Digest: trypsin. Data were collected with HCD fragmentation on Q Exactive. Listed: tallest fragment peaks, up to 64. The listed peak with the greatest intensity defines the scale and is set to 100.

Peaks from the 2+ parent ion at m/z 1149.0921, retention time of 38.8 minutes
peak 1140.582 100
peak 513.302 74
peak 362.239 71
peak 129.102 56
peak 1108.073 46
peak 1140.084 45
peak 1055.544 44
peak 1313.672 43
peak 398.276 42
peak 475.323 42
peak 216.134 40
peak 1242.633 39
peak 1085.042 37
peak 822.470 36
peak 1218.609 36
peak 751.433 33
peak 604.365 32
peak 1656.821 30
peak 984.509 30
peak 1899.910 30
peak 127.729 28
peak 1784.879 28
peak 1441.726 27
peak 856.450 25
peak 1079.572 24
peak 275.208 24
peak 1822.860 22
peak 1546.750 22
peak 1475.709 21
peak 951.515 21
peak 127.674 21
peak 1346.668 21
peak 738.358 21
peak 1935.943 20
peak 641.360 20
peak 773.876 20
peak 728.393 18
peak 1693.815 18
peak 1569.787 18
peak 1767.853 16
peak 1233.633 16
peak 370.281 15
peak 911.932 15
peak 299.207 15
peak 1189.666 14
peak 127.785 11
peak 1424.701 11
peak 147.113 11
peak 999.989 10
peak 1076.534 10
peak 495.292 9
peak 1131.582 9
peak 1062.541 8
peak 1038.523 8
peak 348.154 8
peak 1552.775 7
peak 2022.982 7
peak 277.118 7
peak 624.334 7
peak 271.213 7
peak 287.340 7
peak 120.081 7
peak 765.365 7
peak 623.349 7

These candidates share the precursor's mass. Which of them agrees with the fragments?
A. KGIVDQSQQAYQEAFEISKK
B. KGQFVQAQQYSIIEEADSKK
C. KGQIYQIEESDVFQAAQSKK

A; KGIVDQSQQAYQEAFEISKK.

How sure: high
Annotation:
prec-NH3++	1140.58
b5	513.30
y3	362.24
y1-H2O	129.10
prec-H2O++	1140.08
b10	1055.54
y11	1313.67
b4	398.28
y4	475.32
SK internal	216.13
y10	1242.63
y19++	1085.04
y7	822.47
b11	1218.61
y6	751.43
y5	604.37
y14	1656.82
b9	984.51
y16	1899.91
y15	1784.88
y12	1441.73
b8	856.45
y9	1079.57
y2	275.21
b16	1822.86
b14	1546.75
b13	1475.71
y8	951.52
b12	1346.67
b13++	738.36
b17	1935.94
b6	641.36
b14++	773.88
b7	728.39
b15	1693.82
y13	1569.79
y15-NH3	1767.85
a4	370.28
b16++	911.93
b3	299.21
y12-NH3	1424.70
y1	147.11
y17++	999.99
y19-NH3++	1076.53
b5-H2O	495.29
y9-NH3	1062.54
b10-NH3	1038.52
EAF internal	348.15
y13-NH3	1552.78
b18	2022.98
FE internal	277.12
b6-NH3	624.33
a3	271.21
immonium F	120.08
b14-NH3++	765.37
b6-H2O	623.35